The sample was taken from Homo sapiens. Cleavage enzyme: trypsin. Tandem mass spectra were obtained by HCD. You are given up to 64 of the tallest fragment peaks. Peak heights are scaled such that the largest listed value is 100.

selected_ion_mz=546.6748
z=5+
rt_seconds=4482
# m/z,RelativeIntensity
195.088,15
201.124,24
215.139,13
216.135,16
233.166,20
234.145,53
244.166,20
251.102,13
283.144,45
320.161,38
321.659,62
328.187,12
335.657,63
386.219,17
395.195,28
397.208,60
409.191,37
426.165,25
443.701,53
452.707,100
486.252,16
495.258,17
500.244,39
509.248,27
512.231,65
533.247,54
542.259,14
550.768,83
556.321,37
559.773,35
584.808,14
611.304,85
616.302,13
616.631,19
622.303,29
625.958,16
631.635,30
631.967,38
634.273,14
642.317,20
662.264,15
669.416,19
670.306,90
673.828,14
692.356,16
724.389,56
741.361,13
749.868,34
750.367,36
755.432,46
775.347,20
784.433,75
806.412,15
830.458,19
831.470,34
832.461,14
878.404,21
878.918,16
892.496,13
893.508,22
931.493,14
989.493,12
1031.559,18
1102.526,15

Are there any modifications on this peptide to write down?
Yes, the peptide is modified: deamidation on N11.

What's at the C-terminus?
Lysine, symbol K.

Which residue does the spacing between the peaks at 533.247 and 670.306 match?
Here the gap is 137.059, a match for histidine (H) with its residue mass of 137.059.

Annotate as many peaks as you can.
y2 +SK = 234.145, y3 +Y = 397.208, y4 +D = 512.231, y5 +V = 611.304, y6 +L = 724.389, y9 +GHI = 1031.559, y10^2 +H = 584.808, y12^2 +TN = 692.356, y13^2 +N[Deamidated] = 749.868, y13^3 = 500.244, y14^2 +L = 806.412, b4 = 533.247, b5 +H = 670.306, b5^2 = 335.657, b6^2 +F = 409.191, b7^2 +S = 452.707, b8^2 +L = 509.248, b9^2 +T = 559.773, b11^2 +LN[Deamidated] = 673.828, b16^3 = 631.635, y2-H2O = 216.135, y13-NH3^2 = 741.361, b7-H2O^2 = 443.701, b9-H2O^2 = 550.768, int HG = 195.088, int SL = 201.124, int LT = 215.139, int YS = 251.102, int LVD = 328.187, b16^3 isotope = 631.967, y13^2 isotope = 750.367

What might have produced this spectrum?
DRFNHFSLTLN[Deamidated]TNHGHILVDYSK (0.98)

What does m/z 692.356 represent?
At m/z 692.356 the ion is y12^2, which denotes the last 12 residues (TNHGHILVDYSK), charge 2+.